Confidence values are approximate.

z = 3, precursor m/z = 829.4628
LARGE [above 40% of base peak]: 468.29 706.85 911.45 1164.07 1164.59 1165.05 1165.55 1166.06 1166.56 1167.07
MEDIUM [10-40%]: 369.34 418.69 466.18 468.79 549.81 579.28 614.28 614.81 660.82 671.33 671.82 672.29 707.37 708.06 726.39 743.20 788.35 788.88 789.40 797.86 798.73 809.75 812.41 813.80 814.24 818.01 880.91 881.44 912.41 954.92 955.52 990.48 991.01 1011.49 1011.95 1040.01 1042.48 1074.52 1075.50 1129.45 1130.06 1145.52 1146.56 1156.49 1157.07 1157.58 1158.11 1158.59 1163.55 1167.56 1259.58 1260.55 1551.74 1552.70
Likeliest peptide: [TMTpro]-K[TMTpro]VVYENAYGQFIGPHR (very high)
Mods: a TMTpro tag on the N-terminus and a TMTpro tag on K1 | Calculated monoisotopic mass: 2485.3727 Da | Intensity explained: 34% | Bonds covered: 12 of 15 | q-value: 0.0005 | From protein: Thioredoxin reductase 1, cytoplasmic (TXNRD1, Q16881) | Organism: Homo sapiens
Assignments:
369.34  b1²⁺
466.18  y4
468.29  b3²⁺
549.81  b4²⁺
579.28  y5
614.28  b5²⁺
671.33  b6²⁺
706.85  b7²⁺
726.39  y6
788.35  b8²⁺
881.44  b10²⁺
911.45  y8
912.41  y8+i
954.92  b11²⁺
1011.49  b12²⁺
1040.01  b13²⁺
1074.52  y9
1075.50  y9+i
1145.52  y10
1157.07  b15²⁺
1259.58  y11
1260.55  y11+i
1551.74  y13

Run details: The analysed material came from Homo sapiens. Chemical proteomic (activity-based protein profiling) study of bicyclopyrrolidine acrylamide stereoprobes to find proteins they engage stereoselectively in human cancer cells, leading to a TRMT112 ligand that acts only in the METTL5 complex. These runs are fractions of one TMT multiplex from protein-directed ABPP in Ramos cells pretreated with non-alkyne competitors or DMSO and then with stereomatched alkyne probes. Proteolysis: trypsin. Fragmentation | CID. The fragment scans are low resolution (about ±0.5 m/z).